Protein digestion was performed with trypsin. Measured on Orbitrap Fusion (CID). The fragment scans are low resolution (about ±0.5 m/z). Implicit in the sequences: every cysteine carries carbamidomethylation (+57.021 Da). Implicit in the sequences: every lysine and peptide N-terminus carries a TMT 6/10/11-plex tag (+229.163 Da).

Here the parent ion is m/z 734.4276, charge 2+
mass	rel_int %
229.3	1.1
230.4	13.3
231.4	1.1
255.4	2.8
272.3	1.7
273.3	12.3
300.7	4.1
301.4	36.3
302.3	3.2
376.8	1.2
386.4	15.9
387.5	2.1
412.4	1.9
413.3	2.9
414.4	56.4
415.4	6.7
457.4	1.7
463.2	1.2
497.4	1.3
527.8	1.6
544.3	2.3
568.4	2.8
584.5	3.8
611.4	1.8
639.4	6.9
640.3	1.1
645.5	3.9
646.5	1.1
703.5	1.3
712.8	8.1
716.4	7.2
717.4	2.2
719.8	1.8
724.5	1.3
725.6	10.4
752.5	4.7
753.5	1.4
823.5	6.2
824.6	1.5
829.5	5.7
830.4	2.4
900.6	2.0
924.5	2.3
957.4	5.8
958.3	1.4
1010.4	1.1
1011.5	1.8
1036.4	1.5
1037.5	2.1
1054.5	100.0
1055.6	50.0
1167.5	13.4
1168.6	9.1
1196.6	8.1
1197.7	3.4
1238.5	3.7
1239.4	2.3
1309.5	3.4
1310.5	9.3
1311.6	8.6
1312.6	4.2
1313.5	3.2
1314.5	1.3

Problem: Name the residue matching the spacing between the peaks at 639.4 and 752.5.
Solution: A residue mass of 113.1, that of leucine or isoleucine (L/I), matches the observed gap of 113.1.

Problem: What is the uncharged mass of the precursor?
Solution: (m/z − 1.00728) × 2 = 1466.841 Da.

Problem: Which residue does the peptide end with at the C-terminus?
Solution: Arginine, written R.

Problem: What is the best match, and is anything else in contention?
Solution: ALPGALATSGQPR 0.99

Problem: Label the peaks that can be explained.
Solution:
273.3  a1+
301.4  b1+
386.4  a2+
414.4  b2+
544.3  y5+
568.4  b4+
584.5  y12++
639.4  b5+
640.3  b5+ 13C
645.5  y6+
646.5  y6+ 13C
716.4  y7+
717.4  y7+ 13C
725.6  prec-H2O++
752.5  b6+
753.5  b6+ 13C
823.5  b7+
824.6  b7+ 13C
829.5  y8+
830.4  y8+ 13C
924.5  b8+
957.4  y10+
958.3  y10+ 13C
1037.5  y11-NH3+
1054.5  y11+
1055.6  y11+ 13C
1167.5  y12+
1168.6  y12+ 13C
1196.6  b11+
1197.7  b11+ 13C

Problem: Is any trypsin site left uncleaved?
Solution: No missed sites.

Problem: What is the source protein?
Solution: Immunoglobulin superfamily containing leucine-rich repeat protein (Islr, Q6GU68), residues 291 to 303.